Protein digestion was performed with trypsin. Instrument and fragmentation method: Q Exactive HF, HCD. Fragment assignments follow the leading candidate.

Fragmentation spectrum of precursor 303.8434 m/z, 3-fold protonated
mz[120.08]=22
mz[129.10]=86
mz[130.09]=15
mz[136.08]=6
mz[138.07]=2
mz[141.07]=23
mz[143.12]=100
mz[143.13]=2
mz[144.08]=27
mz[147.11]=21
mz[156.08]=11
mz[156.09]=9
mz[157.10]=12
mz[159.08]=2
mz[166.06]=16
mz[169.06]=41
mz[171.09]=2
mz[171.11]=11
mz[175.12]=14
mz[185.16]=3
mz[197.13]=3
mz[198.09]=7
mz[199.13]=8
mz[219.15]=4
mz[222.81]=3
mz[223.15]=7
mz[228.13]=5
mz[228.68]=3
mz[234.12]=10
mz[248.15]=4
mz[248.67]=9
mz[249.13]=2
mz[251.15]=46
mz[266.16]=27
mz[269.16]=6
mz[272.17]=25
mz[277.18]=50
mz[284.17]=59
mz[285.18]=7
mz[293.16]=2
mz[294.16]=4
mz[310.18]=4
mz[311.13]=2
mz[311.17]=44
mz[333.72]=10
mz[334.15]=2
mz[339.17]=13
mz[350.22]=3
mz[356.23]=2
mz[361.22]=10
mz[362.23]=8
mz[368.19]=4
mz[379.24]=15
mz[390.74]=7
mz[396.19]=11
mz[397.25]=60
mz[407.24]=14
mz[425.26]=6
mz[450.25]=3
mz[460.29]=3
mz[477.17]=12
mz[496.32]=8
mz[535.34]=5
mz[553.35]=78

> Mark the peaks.
y1-H2O (129.10) | y1-NH3 (130.09) | y1 (147.11) | a2 (159.08) | b2-H2O (169.06) | y3 2+ (199.13) | y6 3+ (222.81) | int(GGI) (228.13) | y4 2+ (248.67) | y2-H2O (266.16) | y5 2+ (277.18) | y2 (284.17) | y6 2+ (333.72) | b4-H2O (339.17) | int(VIH) (350.22) | y7 2+ (362.23) | y3-H2O (379.24) | y8 2+ (390.74) | b5-H2O (396.19) | y3 (397.25) | int(GVIH) (407.24) | y4 (496.32) | y5 (553.35)

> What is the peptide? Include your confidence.
EGGIGVIHK
Confidence: 0.99